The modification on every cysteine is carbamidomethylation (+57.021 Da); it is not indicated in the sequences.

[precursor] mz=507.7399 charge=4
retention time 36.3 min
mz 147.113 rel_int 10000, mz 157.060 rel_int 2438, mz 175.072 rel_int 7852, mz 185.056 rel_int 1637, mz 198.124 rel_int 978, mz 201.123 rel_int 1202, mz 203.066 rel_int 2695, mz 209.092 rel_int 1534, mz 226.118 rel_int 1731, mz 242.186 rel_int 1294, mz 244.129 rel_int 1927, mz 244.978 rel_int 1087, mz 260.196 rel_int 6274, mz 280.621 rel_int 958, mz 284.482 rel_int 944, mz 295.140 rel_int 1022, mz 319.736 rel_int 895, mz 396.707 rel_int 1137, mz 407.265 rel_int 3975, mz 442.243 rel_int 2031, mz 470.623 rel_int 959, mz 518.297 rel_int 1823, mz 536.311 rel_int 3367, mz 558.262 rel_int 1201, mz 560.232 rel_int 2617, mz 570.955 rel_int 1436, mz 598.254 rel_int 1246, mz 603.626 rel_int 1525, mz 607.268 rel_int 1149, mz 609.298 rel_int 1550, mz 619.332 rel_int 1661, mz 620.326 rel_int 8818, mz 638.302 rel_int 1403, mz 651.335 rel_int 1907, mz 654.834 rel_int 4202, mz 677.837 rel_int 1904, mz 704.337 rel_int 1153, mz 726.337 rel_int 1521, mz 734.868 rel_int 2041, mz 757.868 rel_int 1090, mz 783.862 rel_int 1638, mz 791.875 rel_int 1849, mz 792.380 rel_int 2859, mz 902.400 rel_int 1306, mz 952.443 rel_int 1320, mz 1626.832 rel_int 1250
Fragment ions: 147.113 [y(1)] | 620.326 [y(10)²⁺] | 175.072 [a(2)] | 260.196 [y(2)] | 407.265 [y(3)] | 536.311 [y(4)] | 792.380 [y(13)²⁺ isotope] | 203.066 [b(2)] | 560.232 [b(5)] | 734.868 [y(12)²⁺] | 442.243 [int. DGRI] | 244.129 [int. DK] | 651.335 [y(5)] | 677.837 [y(11)²⁺] | 791.875 [y(13)²⁺] | 518.297 [y(4)-H2O] | 185.056 [b(2)-H2O] | 609.298 [y(15)³⁺] | 726.337 [y(12)-NH3²⁺] | 570.955 [y(14)³⁺] | 638.302 [y(16)³⁺] | 242.186 [y(2)-H2O] | 558.262 [b(10)²⁺] | 607.268 [b(11)-NH3²⁺] | 280.621 [b(5)²⁺]
First choice: DSDKNNDGRIDFDEFLK
Estimated confidence: 99%
Mods: none | Calculated mass: 2026.9232 Da | Precursor mass error: +3.6 ppm | Share of listed intensity explained: 71% | Cleavages seen: 13 of 16 | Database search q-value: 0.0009 | Neutral mass: 2026.930 Da | Order not shown by the fragments: G8-I10, D11-F12

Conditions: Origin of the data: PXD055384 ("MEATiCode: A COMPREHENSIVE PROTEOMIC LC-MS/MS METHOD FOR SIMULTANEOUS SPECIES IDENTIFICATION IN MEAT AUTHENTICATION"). Sample conditions: extract: ammonium bicarbonate protein extract, tryptic digest. The protein sample was treated with trypsin for digestion. Tandem mass spectra were obtained on Q Exactive by means of HCD fragmentation.